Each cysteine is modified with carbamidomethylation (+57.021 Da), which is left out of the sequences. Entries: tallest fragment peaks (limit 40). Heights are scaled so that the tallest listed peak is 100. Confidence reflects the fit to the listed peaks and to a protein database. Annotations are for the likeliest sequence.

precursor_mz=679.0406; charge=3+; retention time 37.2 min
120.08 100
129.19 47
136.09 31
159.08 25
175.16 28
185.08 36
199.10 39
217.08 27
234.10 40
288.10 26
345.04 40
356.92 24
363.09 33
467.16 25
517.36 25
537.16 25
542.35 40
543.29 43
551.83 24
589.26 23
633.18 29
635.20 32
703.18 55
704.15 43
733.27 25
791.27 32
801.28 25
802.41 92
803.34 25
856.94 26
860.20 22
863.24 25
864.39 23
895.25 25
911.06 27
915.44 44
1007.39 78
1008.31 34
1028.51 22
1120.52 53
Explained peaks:
- 234.10: y2
- 363.09: y3
- 589.26: y5
- 703.18: y6
- 802.41: y7
- 915.44: y8
- 1028.51: y9
- 633.18: b5
- 791.27: b7
- 1007.39: b9
- 1120.52: b10
- 217.08: y2-NH3
- 551.83: b10-H2O^2
- 345.04: a3
- 120.08: immonium F
- 803.34: y7 iso1
- 1008.31: b9 iso1
Interpretation: TRDFLSASELLVNLLESK
ID confidence: confident
PTMs: none
Chemical formula: C90H151N23O30
Error: +0.1 ppm
Intensity explained: 52%
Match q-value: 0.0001
Residues the ladder does not order: T1-L5, S6-A7, S8-E9, S17-K18

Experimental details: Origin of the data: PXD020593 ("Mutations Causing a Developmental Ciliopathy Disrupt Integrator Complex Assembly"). Species in the dataset: Drosophila melanogaster and Homo sapiens. Nuclear extracts, anti-FLAG agarose immunoprecipitation, S-Trap digestion with trypsin; nanoLC-MS/MS on C18 PepMap column, Orbitrap Fusion, positive mode top-speed DDA with ion-trap CID MS/MS, label free. The sample: strain: S2. Proteins were subjected to digestion with trypsin. These spectra were measured on Orbitrap Fusion. Low-resolution MS/MS; allow 0.5 m/z on fragment masses.